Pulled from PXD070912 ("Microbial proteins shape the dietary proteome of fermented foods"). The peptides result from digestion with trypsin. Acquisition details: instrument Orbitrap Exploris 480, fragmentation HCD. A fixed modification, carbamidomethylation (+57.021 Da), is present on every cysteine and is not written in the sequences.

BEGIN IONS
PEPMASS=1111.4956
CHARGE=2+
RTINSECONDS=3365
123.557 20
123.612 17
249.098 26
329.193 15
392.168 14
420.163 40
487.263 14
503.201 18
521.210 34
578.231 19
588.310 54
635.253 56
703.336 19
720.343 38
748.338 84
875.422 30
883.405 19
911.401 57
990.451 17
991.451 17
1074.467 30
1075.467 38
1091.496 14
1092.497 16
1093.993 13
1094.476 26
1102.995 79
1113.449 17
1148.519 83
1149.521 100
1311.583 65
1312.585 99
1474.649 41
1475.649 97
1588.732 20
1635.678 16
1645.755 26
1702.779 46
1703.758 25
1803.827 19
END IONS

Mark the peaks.
1149.521  y12 iso1
1312.585  y13 iso1
748.338  b8
1148.519  y12
1311.583  y13
911.401  b9
635.253  b7
588.310  y6
1474.649  y14
420.163  b4
1075.467  b10 iso1
720.343  a8
521.210  b5
875.422  y9
1074.467  b10
249.098  b2
578.231  b6
703.336  y7
883.405  a9
503.201  b5-H2O
991.451  y10 iso1
990.451  y10
1092.497  y11 iso1
329.193  y3
392.168  a4
487.263  y5
1091.496  y11

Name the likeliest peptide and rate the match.
(-17.03)-QHGNTGGLYYGTDTADTGTGPR, very high

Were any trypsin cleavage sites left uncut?
Zero missed sites.

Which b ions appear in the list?
b2, b4, b5, b6, b7, b8, b9 and b10.

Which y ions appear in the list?
y3, y5, y6, y7, y9, y10, y11, y12, y13 and y14.

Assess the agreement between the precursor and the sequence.
Since the calculated m/z is 1111.4909, the error works out to +4.2 ppm.